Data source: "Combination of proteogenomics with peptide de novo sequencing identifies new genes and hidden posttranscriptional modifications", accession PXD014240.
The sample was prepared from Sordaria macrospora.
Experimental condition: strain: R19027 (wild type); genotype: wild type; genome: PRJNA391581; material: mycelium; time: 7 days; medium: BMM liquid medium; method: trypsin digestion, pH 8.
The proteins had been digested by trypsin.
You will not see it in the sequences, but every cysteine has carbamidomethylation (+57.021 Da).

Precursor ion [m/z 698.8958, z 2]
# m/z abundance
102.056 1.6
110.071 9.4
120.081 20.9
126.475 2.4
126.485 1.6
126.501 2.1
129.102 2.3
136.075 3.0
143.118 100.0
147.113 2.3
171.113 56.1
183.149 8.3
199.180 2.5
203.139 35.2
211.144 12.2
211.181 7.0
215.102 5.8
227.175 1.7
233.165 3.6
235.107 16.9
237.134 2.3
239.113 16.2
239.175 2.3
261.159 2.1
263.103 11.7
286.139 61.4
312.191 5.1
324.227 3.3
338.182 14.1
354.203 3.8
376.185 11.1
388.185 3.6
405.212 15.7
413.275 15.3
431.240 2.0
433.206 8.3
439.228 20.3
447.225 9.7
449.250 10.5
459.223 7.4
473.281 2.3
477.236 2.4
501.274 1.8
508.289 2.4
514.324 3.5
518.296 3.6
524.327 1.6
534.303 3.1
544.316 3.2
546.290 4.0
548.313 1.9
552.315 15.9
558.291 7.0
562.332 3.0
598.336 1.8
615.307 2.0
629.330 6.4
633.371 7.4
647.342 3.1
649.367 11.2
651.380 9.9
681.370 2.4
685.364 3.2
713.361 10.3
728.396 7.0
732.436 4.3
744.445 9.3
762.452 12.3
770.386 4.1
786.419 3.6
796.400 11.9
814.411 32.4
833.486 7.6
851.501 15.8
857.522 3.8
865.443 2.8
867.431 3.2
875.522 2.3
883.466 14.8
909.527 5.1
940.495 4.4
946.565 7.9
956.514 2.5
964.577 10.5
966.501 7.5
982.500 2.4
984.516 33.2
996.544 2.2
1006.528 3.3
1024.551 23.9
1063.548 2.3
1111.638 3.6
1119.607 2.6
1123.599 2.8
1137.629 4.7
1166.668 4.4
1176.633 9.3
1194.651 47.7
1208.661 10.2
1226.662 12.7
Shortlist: {"AVDFLTVHTPLLA": "99%"}
Elemental formula: C66H105N15O18
Backbone bonds with an ion: 9 of 12
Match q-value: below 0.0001
Protein: D-3-phosphoglycerate dehydrogenase (SMACR_03452, A0A8S8ZXM4)
Position in protein: 252-264
Protein's organism: Sordaria macrospora
Precursor neutral mass: 1395.777 Da
Cleavage: one end was not made by the enzyme
Residues the ladder does not order: A1-V2, P10-L11, L12-A13
Fragment matches: 203.139: y2; 413.275: y4; 514.324: y5; 651.380: y6; 851.501: y8; 964.577: y9; 1111.638: y10; 1226.662: y11; 171.113: b2; 286.139: b3; 433.206: b4; 546.290: b5; 647.342: b6; 883.466: b8; 984.516: b9; 1194.651: b11; 633.371: y6-H2O; 732.436: y7-H2O; 833.486: y8-H2O; 946.565: y9-H2O; 1208.661: y11-H2O; 629.330: b6-H2O; 728.396: b7-H2O; 865.443: b8-H2O; 966.501: b9-H2O; 1063.548: b10-H2O; 1176.633: b11-H2O; 143.118: a2; 405.212: a4; 518.296: a5; 956.514: a9; 183.149: int PL-CO; 199.180: int LL-CO; 211.144: int PL; 215.102: int VD; 227.175: int LL; 233.165: int FL-CO; 235.107: int DF-CO; 237.134: int VH; 239.113: int HT; 261.159: int FL; 263.103: int DF; 312.191: int TPL; 324.227: int PLL; 338.182: int TVH; 376.185: int DFL; 439.228: int TVHT; 449.250: int HTPL; 477.236: int DFLT; 110.071: imm H; 120.081: imm F